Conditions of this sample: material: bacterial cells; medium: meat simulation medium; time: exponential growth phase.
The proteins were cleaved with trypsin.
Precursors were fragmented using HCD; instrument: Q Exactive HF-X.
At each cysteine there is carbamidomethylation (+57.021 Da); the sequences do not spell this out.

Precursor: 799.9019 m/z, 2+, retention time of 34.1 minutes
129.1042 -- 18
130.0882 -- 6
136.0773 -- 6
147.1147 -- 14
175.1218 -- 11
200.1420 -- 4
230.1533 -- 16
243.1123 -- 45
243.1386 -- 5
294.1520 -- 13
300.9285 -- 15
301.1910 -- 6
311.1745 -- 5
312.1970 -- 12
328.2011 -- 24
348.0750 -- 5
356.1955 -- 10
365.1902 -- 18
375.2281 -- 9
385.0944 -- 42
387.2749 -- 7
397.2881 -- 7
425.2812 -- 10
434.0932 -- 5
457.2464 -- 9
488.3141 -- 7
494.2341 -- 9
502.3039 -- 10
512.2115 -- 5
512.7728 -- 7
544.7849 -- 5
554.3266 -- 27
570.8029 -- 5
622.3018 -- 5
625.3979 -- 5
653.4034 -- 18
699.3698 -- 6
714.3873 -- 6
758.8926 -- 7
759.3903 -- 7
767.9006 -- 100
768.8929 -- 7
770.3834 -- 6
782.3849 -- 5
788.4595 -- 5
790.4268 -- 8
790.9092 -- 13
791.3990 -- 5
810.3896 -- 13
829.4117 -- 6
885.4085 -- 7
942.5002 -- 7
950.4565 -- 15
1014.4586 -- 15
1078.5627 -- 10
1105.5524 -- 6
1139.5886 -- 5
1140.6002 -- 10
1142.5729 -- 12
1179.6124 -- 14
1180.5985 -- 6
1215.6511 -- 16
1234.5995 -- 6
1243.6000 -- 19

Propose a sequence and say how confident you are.
AGNITKEDLYEAM(ox)K
ID confidence: near certain

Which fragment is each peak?
* 147.1147 = y1
* 294.1520 = y2
* 365.1902 = y3
* 494.2341 = y4
* 770.3834 = y6
* 885.4085 = y7
* 1014.4586 = y8
* 1243.6000 = y10
* 622.3018 = y10²⁺
* 243.1123 = b3
* 356.1955 = b4
* 457.2464 = b5
* 714.3873 = b7
* 829.4117 = b8
* 942.5002 = b9
* 1234.5995 = b11
* 129.1042 = y1-H2O
* 130.0882 = y1-NH3
* 230.1533 = y2-CH4SO
* 301.1910 = y3-CH4SO
* 950.4565 = y8-CH4SO
* 328.2011 = a4
* 767.9006 = parent-CH4SO²⁺
* 136.0773 = Imm-Y

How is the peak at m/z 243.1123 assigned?
m/z: 243.1123 | Ion: b3 | Description: the first 3 residues (AGN), charge 1+